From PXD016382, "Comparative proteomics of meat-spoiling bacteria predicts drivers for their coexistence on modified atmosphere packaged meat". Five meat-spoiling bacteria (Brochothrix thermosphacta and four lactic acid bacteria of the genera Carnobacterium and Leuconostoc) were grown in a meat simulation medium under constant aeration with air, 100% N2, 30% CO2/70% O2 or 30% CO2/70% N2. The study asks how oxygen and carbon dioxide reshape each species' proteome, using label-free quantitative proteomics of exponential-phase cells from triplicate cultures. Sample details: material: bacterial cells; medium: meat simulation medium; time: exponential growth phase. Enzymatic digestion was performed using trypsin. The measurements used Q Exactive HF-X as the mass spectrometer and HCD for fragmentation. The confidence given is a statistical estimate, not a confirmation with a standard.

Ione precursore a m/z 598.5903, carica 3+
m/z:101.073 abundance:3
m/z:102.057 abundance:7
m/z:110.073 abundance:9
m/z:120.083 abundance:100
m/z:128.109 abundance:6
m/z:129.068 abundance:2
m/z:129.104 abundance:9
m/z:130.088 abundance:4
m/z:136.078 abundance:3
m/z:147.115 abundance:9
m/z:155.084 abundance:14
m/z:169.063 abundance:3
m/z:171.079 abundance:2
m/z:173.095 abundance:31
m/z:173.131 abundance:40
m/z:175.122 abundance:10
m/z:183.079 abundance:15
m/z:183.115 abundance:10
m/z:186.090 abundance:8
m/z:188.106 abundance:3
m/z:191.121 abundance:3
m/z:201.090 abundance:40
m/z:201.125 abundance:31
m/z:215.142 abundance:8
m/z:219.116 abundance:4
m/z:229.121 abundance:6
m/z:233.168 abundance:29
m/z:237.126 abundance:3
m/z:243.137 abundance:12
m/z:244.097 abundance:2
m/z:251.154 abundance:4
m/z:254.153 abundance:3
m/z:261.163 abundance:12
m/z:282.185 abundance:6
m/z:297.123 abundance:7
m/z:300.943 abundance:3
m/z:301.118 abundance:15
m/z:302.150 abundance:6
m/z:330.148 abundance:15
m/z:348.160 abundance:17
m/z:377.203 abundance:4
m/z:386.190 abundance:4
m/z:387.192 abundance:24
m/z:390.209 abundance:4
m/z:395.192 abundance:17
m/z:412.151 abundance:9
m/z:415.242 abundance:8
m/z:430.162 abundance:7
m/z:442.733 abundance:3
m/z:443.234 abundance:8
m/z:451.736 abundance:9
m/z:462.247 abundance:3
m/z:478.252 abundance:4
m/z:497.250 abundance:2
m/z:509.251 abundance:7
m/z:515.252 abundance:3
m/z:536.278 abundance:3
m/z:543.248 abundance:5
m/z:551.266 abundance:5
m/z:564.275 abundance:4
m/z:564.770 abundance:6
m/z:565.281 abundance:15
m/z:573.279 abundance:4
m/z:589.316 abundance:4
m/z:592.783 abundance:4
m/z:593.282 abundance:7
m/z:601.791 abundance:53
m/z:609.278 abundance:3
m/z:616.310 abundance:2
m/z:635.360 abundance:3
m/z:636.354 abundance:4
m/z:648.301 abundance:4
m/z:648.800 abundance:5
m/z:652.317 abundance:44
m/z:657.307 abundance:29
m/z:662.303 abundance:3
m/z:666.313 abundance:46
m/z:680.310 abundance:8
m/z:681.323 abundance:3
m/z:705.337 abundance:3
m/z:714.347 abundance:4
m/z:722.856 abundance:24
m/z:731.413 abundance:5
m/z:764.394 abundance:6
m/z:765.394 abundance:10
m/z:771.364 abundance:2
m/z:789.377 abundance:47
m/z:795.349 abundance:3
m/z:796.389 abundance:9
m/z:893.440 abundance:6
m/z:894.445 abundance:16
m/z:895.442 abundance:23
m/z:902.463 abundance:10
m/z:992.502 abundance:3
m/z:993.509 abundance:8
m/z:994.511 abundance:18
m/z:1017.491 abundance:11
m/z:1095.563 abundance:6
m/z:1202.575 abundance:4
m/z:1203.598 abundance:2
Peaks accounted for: 147.115 is y1, 609.278 is y4, 680.310 is y5, 795.349 is y6, 129.104 is y1-H2O, 130.088 is y1-NH3, 616.310 is y5-CH4SO, 662.303 is y5-H2O, 188.106 is a2, 120.083 is F immonium, 136.078 is Y immonium
What it could be:
1. NTDKYFDDDAM(ox)WEK, 90%
Mass error: +13.4 ppm; Intensity explained: 13%; Cleavages seen: 4 of 13; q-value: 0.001; Measured neutral mass: 1792.749 Da